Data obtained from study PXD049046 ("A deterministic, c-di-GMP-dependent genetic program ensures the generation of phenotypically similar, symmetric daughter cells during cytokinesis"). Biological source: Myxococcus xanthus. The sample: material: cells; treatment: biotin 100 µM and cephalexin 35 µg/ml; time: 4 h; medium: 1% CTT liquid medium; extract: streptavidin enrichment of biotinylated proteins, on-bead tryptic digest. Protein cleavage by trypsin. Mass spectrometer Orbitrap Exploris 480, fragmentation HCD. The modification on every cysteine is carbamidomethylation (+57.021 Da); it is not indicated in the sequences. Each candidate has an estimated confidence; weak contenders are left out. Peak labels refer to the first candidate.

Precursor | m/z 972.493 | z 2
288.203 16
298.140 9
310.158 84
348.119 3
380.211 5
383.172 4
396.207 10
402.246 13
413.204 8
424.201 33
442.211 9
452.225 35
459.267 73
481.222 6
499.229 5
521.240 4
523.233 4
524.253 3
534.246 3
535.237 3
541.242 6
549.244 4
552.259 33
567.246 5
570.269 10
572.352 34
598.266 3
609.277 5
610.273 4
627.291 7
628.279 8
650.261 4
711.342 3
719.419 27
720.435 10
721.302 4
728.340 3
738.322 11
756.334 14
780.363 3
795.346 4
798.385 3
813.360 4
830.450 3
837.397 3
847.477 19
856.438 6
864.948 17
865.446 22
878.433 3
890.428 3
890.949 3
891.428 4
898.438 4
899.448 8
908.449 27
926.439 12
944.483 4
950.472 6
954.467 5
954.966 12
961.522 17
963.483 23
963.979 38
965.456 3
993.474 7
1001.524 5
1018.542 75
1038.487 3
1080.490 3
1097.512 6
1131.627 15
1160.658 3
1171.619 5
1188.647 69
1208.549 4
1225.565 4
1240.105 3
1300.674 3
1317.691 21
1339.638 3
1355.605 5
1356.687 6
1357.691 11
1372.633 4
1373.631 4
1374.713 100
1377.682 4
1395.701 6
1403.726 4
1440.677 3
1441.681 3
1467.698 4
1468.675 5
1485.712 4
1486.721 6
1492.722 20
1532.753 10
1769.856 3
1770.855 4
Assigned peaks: 288.203 (y2), 402.246 (y3), 424.201 (int SK[+226.0776]-H2O), 442.211 (int SK[+226.0776]), 459.267 (y4), 523.233 (int K[+226.0776]GE-H2O), 541.242 (int K[+226.0776]GE), 552.259 (b4-H2O), 570.269 (b4), 572.352 (y5), 598.266 (int K[+226.0776]GEG), 609.277 (b5-H2O), 627.291 (b5), 628.279 (int SK[+226.0776]GE), 719.419 (y6), 728.340 (a6), 738.322 (b6-H2O), 756.334 (b6), 795.346 (b7-H2O), 813.360 (b7), 830.450 (y7-NH3), 847.477 (y7), 856.438 (y14-NH3^2), 864.948 (y14^2), 865.446 (y14^2 M+1), 899.448 (y15-H2O^2), 926.439 (b8), 961.522 (y8), 963.483 (prec-H2O^2), 963.979 (prec-NH3^2), 965.456 (b9-H2O), 1001.524 (y9-NH3), 1018.542 (y9), 1097.512 (b10), 1131.627 (y10), 1171.619 (y11-NH3), 1188.647 (y11), 1225.565 (b11), 1300.674 (y12-NH3), 1317.691 (y12), 1355.605 (b12-NH3), 1357.691 (y13-NH3), 1372.633 (b12), 1373.631 (b12 M+1), 1374.713 (y13), 1467.698 (b13-H2O), 1468.675 (b13-NH3), 1485.712 (b13), 1486.721 (b13 M+1), 1769.856 (b16), 1770.855 (b16 M+1)
Sequence: GASK[+226.0776]GEGLGNQFLGNIR
Confidence: 90%
Chemical formula: C83H134N26O26S
Calculated monoisotopic mass: 1942.9683 Da
Intensity explained: 69%
Cleavages seen: 14 of 16
Source protein: Ribosome-binding ATPase YchF (ychF, A0A7Y4IQV7)
Protein positions: 79-95
Protein's organism: Myxococcus xanthus
Precursor neutral mass: 1942.971 Da